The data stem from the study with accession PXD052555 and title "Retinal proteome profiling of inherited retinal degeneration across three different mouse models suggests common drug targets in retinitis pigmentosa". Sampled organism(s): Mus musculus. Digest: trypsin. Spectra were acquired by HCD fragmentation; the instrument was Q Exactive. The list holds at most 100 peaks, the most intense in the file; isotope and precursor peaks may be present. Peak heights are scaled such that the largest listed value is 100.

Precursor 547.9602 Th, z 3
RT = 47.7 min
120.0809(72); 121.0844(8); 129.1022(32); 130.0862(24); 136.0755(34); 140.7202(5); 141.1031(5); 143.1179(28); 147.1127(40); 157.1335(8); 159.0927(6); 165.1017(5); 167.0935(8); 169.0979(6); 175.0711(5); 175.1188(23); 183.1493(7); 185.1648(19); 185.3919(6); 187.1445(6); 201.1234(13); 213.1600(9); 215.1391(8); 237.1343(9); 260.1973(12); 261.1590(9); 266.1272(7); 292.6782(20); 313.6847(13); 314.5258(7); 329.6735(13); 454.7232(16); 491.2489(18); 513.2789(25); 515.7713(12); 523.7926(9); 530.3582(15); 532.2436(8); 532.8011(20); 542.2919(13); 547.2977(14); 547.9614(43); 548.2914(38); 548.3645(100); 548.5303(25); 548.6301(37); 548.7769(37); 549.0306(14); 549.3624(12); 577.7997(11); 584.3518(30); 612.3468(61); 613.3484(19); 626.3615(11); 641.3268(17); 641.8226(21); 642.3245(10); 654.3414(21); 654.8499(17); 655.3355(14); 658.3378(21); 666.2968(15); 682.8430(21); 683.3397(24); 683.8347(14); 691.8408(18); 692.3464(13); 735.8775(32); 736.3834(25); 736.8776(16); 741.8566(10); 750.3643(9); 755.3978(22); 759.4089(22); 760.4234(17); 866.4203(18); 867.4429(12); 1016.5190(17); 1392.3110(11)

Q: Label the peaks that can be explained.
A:
120.0809 imm F
121.0844 imm F M+1
129.1022 y1-H2O
130.0862 y1-NH3
147.1127 y1
187.1445 int. TL-CO
215.1391 int. TL
260.1973 y2
266.1272 int. HQ
313.6847 y5²⁺
513.2789 b4
515.7713 y8²⁺
542.2919 precursor-NH3³⁺
547.9614 precursor³⁺
548.2914 precursor³⁺ M+1
548.6301 precursor³⁺ M+2
584.3518 a5
612.3468 b5
613.3484 b5 M+1
626.3615 y5
641.3268 b10²⁺
641.8226 b10²⁺ M+1
642.3245 b10²⁺ M+2
682.8430 b11-H2O²⁺
683.3397 b11-NH3²⁺
691.8408 b11²⁺
692.3464 b11²⁺ M+1
755.3978 y6
759.4089 b6
1016.5190 b8

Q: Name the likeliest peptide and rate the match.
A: LRENVFQEHQTLK (high)

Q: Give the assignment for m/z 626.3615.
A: The ion at m/z 626.3615 is y5, corresponding to the last 5 residues (HQTLK), charge 1+.

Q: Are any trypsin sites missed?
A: After R2; 1 in total.

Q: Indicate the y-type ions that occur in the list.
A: y1, y2, y5, y6 and y8.